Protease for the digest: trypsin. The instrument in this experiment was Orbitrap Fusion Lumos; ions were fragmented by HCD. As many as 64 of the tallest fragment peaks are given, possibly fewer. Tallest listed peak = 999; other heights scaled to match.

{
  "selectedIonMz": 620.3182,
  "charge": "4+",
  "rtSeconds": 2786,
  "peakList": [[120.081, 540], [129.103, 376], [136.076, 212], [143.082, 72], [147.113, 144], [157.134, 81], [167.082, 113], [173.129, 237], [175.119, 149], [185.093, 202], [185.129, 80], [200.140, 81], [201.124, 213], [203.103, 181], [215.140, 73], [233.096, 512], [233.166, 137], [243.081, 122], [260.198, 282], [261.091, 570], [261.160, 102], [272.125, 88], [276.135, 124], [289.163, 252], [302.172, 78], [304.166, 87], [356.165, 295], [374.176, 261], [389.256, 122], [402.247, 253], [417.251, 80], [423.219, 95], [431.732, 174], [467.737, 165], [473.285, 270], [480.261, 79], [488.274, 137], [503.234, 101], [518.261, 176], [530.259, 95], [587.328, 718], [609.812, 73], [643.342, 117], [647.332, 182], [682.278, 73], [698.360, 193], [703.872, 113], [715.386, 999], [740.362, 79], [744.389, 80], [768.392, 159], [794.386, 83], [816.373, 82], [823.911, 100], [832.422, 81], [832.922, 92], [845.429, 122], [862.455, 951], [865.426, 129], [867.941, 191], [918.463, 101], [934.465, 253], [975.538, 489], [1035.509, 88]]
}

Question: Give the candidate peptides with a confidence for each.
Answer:
1. AKDTNLTAQEIYDKEFHVDLK - 0.99

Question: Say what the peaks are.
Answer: Imm-F = 120.081, y1-H2O = 129.103, y2 = 260.198, b16^2 = 934.465, Imm-Y = 136.076, y14^2 = 867.941, y10^2 = 647.332, y12^2 = 768.392, y1 = 147.113, b6 = 643.342, y11^2 = 703.872, y15^2 = 918.463, y13-NH3^2 = 823.911, b5 = 530.259, y13^2 13C = 832.922, y13^2 = 832.422, b2 = 200.140, b7 = 744.389, b19^3 = 740.362

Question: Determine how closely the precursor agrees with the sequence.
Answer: The m/z should be 620.3182 in theory, so the error is -0.1 ppm.

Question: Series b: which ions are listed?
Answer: b2, b5, b6, b7, b16 and b19.

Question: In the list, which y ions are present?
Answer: y1, y2, y10, y11, y12, y13, y14 and y15.

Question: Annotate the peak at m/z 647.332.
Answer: m/z: 647.332 | Ion: y10^2 | Description: the last 10 residues (YDKEFHVDLK), charge 2+